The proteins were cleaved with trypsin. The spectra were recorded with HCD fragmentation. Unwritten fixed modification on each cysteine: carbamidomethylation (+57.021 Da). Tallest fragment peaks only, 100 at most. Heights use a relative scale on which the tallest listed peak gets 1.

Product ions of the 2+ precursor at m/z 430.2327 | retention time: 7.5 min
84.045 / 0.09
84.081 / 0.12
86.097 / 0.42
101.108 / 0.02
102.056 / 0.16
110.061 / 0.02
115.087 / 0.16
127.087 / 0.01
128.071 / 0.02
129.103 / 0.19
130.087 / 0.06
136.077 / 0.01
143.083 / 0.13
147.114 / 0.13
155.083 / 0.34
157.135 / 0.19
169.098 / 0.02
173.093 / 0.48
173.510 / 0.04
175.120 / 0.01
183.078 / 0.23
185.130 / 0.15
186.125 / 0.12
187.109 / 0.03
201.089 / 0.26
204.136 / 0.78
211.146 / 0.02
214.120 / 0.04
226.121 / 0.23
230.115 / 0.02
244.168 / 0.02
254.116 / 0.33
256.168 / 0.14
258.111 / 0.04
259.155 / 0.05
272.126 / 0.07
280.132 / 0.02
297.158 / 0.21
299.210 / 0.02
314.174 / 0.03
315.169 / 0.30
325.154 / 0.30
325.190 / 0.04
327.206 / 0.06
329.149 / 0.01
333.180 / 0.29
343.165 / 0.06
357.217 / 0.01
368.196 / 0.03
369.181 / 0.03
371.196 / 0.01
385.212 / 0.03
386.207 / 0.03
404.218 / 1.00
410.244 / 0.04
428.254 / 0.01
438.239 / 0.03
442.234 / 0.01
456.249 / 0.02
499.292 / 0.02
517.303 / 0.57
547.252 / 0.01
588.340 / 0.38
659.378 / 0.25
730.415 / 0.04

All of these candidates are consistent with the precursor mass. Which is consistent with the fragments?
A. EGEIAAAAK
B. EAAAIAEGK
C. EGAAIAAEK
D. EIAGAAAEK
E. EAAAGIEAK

Which one? B, EAAAIAEGK.

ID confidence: near certain
Peak annotations: y(4) = 404.218, y(2) = 204.136, y(5) = 517.303, a(2) = 173.093, immonium L/I = 86.097, y(6) = 588.340, b(3)-H2O = 254.116, y(3)-H2O = 315.169, b(4)-H2O = 325.154, y(3) = 333.180, b(2) = 201.089, y(7) = 659.378, b(2)-H2O = 183.078, y(1)-H2O = 129.103, int(AI-CO) = 157.135, a(1) = 102.056, int(AA-CO) = 115.087, int(AI) = 185.130, int(AAI) = 256.168, y(1) = 147.114, int(AA) = 143.083, y(2)-H2O = 186.125, immonium K-NH3 = 84.081, immonium E-H2O = 84.045, b(3) = 272.126, y(1)-NH3 = 130.087, b(4) = 343.165, int(AAAI) = 327.206, y(5)(2+) = 259.155, int(AEG) = 258.111, y(8) = 730.415, int(AAA) = 214.120, y(4)-H2O = 386.207, int(IAE) = 314.174, int(AIAE) = 385.212, b(5)-H2O = 438.239, y(2)-NH3 = 187.109, y(5)-H2O = 499.292, b(5) = 456.249, immonium K = 101.108, a(5) = 428.254, int(IAEG) = 371.196